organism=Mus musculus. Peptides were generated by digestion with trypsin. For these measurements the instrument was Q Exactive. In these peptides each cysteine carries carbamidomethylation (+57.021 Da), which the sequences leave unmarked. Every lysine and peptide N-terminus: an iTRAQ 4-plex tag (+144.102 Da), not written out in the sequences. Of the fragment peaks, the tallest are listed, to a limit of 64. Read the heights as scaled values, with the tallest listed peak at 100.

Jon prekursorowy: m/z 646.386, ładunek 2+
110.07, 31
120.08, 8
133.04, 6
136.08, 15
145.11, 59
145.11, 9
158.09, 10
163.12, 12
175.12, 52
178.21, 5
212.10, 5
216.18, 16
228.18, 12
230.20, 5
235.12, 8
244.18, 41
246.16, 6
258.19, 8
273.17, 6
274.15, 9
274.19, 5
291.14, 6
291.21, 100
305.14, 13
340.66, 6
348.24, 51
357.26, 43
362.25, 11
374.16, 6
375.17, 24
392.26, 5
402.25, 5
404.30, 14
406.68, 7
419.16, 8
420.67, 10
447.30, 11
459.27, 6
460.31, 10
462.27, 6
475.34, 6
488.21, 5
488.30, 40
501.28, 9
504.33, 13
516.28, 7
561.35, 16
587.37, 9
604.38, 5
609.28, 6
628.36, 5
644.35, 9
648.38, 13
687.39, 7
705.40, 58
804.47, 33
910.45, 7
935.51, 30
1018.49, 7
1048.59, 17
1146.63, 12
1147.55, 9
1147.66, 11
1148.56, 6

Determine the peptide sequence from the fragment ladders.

Given a precursor m/z of 646.386 and a charge of 2+, the neutral mass equals 1290.757 Da.

We read the y series from the C-terminus, starting from water plus a proton (19.018):
y1 291.21: +272.19 = K(+144.10)
y2 348.24: +57.03 = G
y3 447.30: +99.06 = V
y4 504.33: +57.03 = G
y5 561.35: +57.02 = G
y6 648.38: +87.03 = S
y7 705.40: +57.02 = G
y8 804.47: +99.07 = V
y9 935.51: +131.04 = M
y10 1048.59: +113.08 = L/I
MH+ - last y ion: 243.17 = V with the terminal +144.10

Reading from the N-terminal end, the b series starts at a proton (1.007):
b1 244.18: +243.17 = V with the terminal +144.10
b2 357.26: +113.08 = L/I
b3 488.30: +131.04 = M
b4 587.37: +99.07 = V

The spectrum matches VIMVGSGGVGK, whose calculated mass is 1290.757 Da. Caveat: nothing in these steps tells L from I.

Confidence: 99%
Peak labels: 291.21 = y1+; 145.11 = whole tag; 705.40 = y7+; 348.24 = y2+; 357.26 = b2+; 244.18 = b1+; 488.30 = b3+; 804.47 = y8+; 935.51 = y9+; 1048.59 = y10+; 216.18 = a1+; 561.35 = y5+; 504.33 = y4+; 648.38 = y6+; 447.30 = y3+; 460.31 = a3+; 587.37 = b4+; 687.39 = y7-H2O+; 274.19 = y1-NH3+